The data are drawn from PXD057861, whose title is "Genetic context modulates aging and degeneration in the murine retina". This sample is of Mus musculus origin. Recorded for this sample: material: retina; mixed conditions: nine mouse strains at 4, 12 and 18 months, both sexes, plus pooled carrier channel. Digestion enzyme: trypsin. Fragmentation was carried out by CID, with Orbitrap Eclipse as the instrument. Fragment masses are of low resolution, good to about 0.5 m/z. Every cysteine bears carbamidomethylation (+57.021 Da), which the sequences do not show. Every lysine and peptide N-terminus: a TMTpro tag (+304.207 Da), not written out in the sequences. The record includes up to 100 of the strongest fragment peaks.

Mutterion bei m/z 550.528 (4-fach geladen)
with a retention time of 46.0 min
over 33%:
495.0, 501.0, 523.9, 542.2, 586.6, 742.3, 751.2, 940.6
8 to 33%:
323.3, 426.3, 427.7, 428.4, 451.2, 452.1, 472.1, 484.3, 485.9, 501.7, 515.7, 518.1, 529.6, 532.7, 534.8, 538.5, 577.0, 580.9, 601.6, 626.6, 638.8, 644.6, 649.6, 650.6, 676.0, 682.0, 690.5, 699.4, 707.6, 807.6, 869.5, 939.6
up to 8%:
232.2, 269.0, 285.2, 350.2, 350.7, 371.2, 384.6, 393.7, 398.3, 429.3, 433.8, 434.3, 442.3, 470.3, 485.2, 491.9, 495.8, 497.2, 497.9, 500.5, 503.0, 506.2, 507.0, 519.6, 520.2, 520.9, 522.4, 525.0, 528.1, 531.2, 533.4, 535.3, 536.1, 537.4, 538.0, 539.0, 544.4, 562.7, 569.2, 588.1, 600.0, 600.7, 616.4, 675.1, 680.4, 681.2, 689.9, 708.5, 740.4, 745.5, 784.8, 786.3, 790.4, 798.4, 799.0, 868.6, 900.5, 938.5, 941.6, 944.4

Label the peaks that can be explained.
426.3 [y3]; 451.2 [y7++]; 472.1 [b9+++]; 501.0 [b10+++]; 577.0 [b7++]; 580.9 [y9++]; 649.6 [y10++]; 699.4 [y5]; 707.6 [b9++]; 751.2 [b10++]; 786.3 [y6]; 807.6 [b11++]; 900.5 [y7]

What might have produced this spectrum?
MHESLHLFNSICNHR
Estimated probability: 99%

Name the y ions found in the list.
y3, y5, y6, y7, y9 and y10.